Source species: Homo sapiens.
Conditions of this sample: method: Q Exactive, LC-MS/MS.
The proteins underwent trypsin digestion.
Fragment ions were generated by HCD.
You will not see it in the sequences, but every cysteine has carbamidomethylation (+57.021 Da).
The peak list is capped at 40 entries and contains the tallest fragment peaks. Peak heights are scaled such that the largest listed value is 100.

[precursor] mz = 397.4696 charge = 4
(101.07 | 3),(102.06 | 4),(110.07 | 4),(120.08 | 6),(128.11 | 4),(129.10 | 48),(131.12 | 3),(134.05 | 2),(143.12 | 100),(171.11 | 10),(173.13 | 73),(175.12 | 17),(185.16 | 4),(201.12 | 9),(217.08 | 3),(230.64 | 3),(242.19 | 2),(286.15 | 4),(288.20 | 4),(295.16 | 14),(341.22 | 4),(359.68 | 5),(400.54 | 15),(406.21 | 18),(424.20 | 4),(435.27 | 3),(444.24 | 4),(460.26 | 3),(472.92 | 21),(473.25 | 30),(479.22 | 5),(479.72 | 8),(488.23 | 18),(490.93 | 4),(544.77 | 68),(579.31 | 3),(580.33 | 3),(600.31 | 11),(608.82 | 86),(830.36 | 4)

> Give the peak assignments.
a2 at 143.12; y9^2 at 608.82; internal-IS-CO at 173.13; y8^2 at 544.77; y11^3+i at 473.25; y11^3 at 472.92; y7^2 at 488.23; y9^3 at 406.21; y1 at 175.12; y4^2 at 295.16; y9-NH3^2 at 600.31; b2 at 171.11; internal-IS at 201.12; y7-NH3^2 at 479.72; y7-H2O^2 at 479.22; y5^2 at 359.68; y6-NH3 at 830.36; y6^2 at 424.20; y2-H2O at 286.15; E immonium at 102.06; Q immonium at 101.07; y3 at 460.26; y3^2 at 230.64; internal-IK at 242.19

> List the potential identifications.
GISIKLQEEERER
Match confidence: secure, 99%